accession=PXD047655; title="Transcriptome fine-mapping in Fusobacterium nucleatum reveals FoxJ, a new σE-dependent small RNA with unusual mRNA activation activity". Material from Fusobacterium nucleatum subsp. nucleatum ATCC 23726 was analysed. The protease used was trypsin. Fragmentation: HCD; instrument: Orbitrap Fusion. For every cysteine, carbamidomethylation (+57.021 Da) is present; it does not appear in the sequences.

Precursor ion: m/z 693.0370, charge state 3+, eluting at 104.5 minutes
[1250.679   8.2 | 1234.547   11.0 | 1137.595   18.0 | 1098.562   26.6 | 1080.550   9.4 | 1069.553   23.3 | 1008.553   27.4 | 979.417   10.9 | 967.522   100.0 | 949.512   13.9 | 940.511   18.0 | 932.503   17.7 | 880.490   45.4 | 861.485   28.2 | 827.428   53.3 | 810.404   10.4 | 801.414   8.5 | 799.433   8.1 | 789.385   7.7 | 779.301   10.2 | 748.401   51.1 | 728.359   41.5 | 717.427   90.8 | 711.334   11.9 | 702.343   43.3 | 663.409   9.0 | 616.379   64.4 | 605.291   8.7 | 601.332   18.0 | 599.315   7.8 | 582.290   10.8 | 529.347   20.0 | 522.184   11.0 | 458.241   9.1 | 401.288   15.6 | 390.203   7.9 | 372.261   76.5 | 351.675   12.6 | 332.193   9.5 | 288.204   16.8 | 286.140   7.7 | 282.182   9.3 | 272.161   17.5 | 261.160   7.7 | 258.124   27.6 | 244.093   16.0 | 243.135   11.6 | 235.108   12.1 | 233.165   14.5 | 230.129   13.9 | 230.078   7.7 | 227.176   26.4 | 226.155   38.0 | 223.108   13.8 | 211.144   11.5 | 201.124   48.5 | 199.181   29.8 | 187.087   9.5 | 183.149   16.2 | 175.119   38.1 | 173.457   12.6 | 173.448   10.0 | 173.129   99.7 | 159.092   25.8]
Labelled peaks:
y3 372.261
y5 601.332
y6 748.401
y7 861.485
y8 1008.553
y9 1137.595
y10 1250.679
b5 599.315
b6 728.359
b7 827.428
b8 940.511
b9 1069.553
b5-17 582.290
b6-17 711.334
b7-17 810.404
a7 799.433
internal IEF 390.203
Putative IDs:
  KLENNEVIEFLFNDPKK | 0.99
Modifications: none
Chemical formula: C95H149N23O29
Monoisotopic mass: 2076.0892 Da
Mass error: +0.0 ppm
Intensity explained: 28%
Bonds covered: 9 of 16
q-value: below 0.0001
Protein match: Uncharacterized protein (HMPREF0397_0071, D5RA36)
Neutral mass: 2076.089 Da
Order taken from the database: K1-N5, N13-D14, P15-K17
Likely co-fragmented peptide: TVAWYDNEMSYTSQLIR, charge 3, m/z 693.00; its peaks: y1 175.119, b2 201.124, b3 272.161, y2 288.204, y3 401.288, b4 458.241, y4 529.347, y5 616.379, y6 717.427, y7 880.490, y8 967.522, b8 979.417, y9 1098.562